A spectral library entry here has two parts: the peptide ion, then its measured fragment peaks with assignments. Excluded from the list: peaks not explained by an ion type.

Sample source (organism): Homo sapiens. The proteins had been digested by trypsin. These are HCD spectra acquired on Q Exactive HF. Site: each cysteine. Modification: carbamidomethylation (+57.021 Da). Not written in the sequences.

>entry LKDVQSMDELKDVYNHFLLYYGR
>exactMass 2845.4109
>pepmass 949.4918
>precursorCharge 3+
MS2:
232.142 : 157 [y2]
242.186 : 382 [b2]
357.214 : 453 [b3]
395.204 : 235 [y3]
456.287 : 163 [b4]
534.786 : 152 [y8^2+]
558.268 : 475 [y4]
671.354 : 509 [y5]
722.871 : 191 [y11^2+]
780.381 : 139 [y12^2+]
784.437 : 765 [y6]
844.435 : 190 [y13^2+]
911.787 : 228 [y22^3+]
917.437 : 159 [b8]
931.507 : 999 [y7]
943.803 : 253 [parent-NH3^3+]
965.503 : 309 [y15^2+]
1023.012 : 243 [y16^2+]
1046.483 : 188 [b9]
1068.567 : 491 [y8]
1088.535 : 275 [b18^2+]
1123.540 : 184 [y18-NH3^2+]
1132.054 : 655 [y18^2+]
1159.574 : 186 [b10]
1182.610 : 580 [y9]
1187.573 : 602 [y19-NH3^2+]
1196.083 : 289 [y19^2+]
1196.581 : 480 [y19^2+ isotope]
1245.613 : 337 [y20^2+]
1294.613 : 256 [y21-NH3^2+]
1303.127 : 682 [y21^2+]
1345.672 : 685 [y10]
1402.701 : 172 [b12]
1444.741 : 290 [y11]
1559.771 : 620 [y12]
1687.864 : 204 [y13]
$$$$
Match confidence: probable

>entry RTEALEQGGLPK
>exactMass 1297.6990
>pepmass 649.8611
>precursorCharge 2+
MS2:
101.072 : 61 [immonium Q]
101.108 : 52 [immonium K]
102.056 : 60 [immonium E]
129.102 : 450 [y1-H2O]
130.086 : 102 [y1-NH3]
147.113 : 241 [y1]
226.154 : 223 [y2-H2O]
244.166 : 999 [y2]
387.197 : 48 [b3]
443.228 : 60 [b8^2+]
571.315 : 43 [b5]
641.341 : 116 [parent-NH3^2+]
700.372 : 66 [b6]
925.452 : 40 [b9-NH3]
942.465 : 312 [b9]
1027.552 : 525 [a10]
1038.532 : 57 [b10-NH3]
1055.548 : 700 [b10]
$$$$
Match confidence: confident

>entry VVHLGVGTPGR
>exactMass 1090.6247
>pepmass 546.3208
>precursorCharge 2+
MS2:
86.097 : 265 [immonium L/I]
110.072 : 679 [immonium H]
112.087 : 24 [immonium R-NH3]
141.066 : 28 [internal GT-H2O]
159.077 : 34 [internal GT]
171.149 : 119 [a2]
175.119 : 140 [y1]
199.144 : 31 [b2]
223.156 : 222 [internal HL-CO]
251.151 : 265 [internal HL]
308.173 : 24 [internal HLG]
312.166 : 91 [y3-NH3]
318.193 : 69 [b3-H2O]
329.194 : 60 [y3]
336.204 : 609 [b3]
350.220 : 39 [internal VHL]
407.239 : 44 [internal VHLG]
421.291 : 37 [a4]
430.242 : 37 [y4]
438.248 : 57 [y9-H2O^2+]
447.252 : 585 [y9^2+]
449.289 : 71 [b4]
487.264 : 192 [y5]
496.785 : 43 [y10^2+]
506.311 : 53 [b5]
586.332 : 93 [y6]
625.337 : 27 [y7-H2O]
643.353 : 999 [y7]
756.437 : 585 [y8]
893.496 : 151 [y9]
$$$$
Match confidence: confident

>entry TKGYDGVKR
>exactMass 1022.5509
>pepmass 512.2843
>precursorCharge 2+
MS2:
72.082 : 484 [immonium V]
74.061 : 105 [a1]
84.081 : 999 [immonium K-NH3]
112.087 : 158 [immonium R-NH3]
175.119 : 725 [y1]
212.139 : 124 [b2-H2O]
230.151 : 328 [b2]
450.236 : 116 [b4]
459.306 : 157 [y4]
461.761 : 158 [y8^2+]
794.417 : 801 [y7]
$$$$
Match confidence: confident

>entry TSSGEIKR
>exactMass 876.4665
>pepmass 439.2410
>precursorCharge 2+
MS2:
74.061 : 196 [a1]
84.045 : 96 [immonium E-H2O]
84.081 : 306 [immonium K-NH3]
86.097 : 999 [immonium L/I]
101.108 : 29 [immonium K]
102.055 : 65 [immonium E]
112.087 : 28 [immonium R-NH3]
161.092 : 159 [a2]
171.076 : 61 [b2-H2O]
175.119 : 208 [y1]
189.087 : 128 [b2]
336.196 : 36 [y6-H2O^2+]
345.203 : 108 [y6^2+]
388.719 : 94 [y7^2+]
416.298 : 32 [y3]
430.730 : 32 [parent-NH3^2+]
602.362 : 84 [y5]
689.396 : 184 [y6]
776.425 : 40 [y7]
$$$$
Match confidence: confident

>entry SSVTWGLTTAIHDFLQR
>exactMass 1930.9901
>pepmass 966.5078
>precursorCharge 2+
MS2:
175.119 : 282 [y1]
256.130 : 188 [b3-H2O]
357.178 : 182 [b4-H2O]
375.187 : 198 [b4]
563.331 : 305 [y4]
779.419 : 237 [y13^2+]
815.417 : 450 [y6]
928.507 : 275 [y7]
999.536 : 390 [y8]
1100.583 : 496 [y9]
1201.637 : 741 [y10]
1314.731 : 289 [y11]
1371.740 : 999 [y12]
1557.832 : 421 [y13]
$$$$
Match confidence: confident